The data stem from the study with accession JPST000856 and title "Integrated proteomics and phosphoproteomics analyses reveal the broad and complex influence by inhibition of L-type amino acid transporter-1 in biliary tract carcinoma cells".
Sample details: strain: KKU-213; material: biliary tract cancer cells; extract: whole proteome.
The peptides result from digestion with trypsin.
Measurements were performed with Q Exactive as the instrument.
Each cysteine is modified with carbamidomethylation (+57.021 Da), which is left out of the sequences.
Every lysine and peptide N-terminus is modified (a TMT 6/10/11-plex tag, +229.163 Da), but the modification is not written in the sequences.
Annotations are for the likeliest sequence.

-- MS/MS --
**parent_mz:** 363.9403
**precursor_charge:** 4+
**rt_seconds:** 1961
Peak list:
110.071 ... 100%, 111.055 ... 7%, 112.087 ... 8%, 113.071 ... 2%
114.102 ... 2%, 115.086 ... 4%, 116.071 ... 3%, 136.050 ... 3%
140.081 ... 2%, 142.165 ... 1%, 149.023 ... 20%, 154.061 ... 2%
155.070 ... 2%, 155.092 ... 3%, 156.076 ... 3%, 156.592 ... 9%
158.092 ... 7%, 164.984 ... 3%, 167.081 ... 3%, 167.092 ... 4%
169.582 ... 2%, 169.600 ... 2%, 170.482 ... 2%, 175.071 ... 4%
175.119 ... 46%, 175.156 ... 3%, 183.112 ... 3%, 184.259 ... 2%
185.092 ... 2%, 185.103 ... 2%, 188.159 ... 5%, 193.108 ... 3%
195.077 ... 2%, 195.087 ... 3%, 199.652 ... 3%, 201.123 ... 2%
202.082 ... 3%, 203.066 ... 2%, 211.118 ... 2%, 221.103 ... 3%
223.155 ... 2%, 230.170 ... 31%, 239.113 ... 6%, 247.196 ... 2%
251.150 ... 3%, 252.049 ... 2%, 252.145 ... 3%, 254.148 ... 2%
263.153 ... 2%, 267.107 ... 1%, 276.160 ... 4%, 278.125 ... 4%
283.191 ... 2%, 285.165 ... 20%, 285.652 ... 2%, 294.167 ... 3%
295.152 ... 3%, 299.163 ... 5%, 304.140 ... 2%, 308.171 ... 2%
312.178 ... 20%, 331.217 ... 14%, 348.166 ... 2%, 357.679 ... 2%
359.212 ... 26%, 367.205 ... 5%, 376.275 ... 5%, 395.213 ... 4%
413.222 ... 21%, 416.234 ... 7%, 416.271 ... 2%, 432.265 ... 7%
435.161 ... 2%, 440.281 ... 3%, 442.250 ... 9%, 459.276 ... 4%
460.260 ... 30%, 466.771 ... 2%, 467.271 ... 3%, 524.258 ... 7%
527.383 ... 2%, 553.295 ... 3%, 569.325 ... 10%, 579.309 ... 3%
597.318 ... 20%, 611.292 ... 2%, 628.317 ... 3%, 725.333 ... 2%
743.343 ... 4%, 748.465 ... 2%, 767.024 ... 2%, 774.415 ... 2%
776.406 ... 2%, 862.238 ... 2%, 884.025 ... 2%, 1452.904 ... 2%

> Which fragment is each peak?
imm H at 110.071, imm R-17 at 112.087, y2^2+ at 156.592, y1-17 at 158.092, int DS-28 at 175.071, y1 at 175.119, int DS at 203.066, int TH-28 at 211.118, int TH-18 at 221.103, int HL-28 at 223.155, cleaved tag at 230.170, int TH at 239.113, int HL at 251.150, y2-18 at 294.167, y2-17 at 295.152, b3^2+ at 299.163, y2 at 312.178, a1 at 331.217, b1 at 359.212, y3-18 at 395.213, y3 at 413.222, a2 at 432.265, b2-18 at 442.250, b2 at 460.260, y4-17 at 524.258, a3 at 569.325, b3-18 at 579.309, b3 at 597.318, y5-17 at 611.292, y5 at 628.317, y6-18 at 725.333, y6 at 743.343

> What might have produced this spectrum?
ETHLDSQTHR
Confidence in the match: high, 99%